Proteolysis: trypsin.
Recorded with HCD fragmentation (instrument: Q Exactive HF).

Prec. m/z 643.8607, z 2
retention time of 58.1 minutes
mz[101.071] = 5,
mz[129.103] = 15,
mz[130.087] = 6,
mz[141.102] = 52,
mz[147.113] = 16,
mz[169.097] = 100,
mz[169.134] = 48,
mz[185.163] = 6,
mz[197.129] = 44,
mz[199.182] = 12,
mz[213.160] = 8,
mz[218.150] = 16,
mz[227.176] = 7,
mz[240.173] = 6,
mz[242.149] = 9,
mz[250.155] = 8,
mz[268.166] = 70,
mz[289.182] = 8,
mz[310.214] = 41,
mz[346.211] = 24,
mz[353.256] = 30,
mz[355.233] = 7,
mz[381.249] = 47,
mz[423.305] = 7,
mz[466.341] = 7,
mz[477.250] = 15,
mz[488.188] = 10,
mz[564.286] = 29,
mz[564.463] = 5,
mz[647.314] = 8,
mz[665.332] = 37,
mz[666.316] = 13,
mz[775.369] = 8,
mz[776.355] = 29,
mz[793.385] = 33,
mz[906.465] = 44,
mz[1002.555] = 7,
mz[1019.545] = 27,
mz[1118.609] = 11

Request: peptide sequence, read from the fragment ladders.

Taking the precursor at m/z 643.8607 with its charge of 2+, we get a neutral mass of 1285.707 Da.

y ladder, read from the C-terminal end, beginning with water plus a proton (19.018):
y1 147.113: +128.095 = K
y2 218.150: +71.037 = A
y3 289.182: +71.032 = A
y4 346.211: +57.029 = G
y5 477.250: +131.039 = M
y6 564.286: +87.036 = S
y7 665.332: +101.046 = T
y8 793.385: +128.053 = Q
y9 906.465: +113.080 = L/I
y10 1019.545: +113.080 = L/I
y11 1118.609: +99.064 = V
Difference between MH+ and the last y ion: 168.11 = a gap, perhaps A + P

b series, read from the N-terminus, starting from a proton (1.007):
b2 169.097: +168.090 = a gap, perhaps A + P
b3 268.166: +99.069 = V
b4 381.249: +113.083 = L/I

Together the steps give (168.090 Da)VLLQTSMGAAK, with each open stretch written as its mass. Each L may be isoleucine.

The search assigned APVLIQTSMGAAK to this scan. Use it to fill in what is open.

The gap of 168.090 is AP, calculated 168.090.
Whole peptide: calculated 1285.706 Da, measured 1285.707.

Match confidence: confident
Explained peaks: 147.113 -> y1, 218.150 -> y2, 289.182 -> y3, 346.211 -> y4, 477.250 -> y5, 564.286 -> y6, 665.332 -> y7, 793.385 -> y8, 906.465 -> y9, 1019.545 -> y10, 1118.609 -> y11, 169.097 -> b2, 268.166 -> b3, 381.249 -> b4, 129.103 -> y1-H2O, 130.087 -> y1-NH3, 647.314 -> y7-H2O, 775.369 -> y8-H2O, 776.355 -> y8-NH3, 250.155 -> b3-H2O, 141.102 -> a2, 240.173 -> a3, 353.256 -> a4, 169.134 -> internal PV-CO, 197.129 -> internal PV, 199.182 -> internal LI-CO, 213.160 -> internal VL, 227.176 -> internal LI, 242.149 -> internal IQ, 310.214 -> internal PVL, 355.233 -> internal LIQ, 101.071 -> immonium Q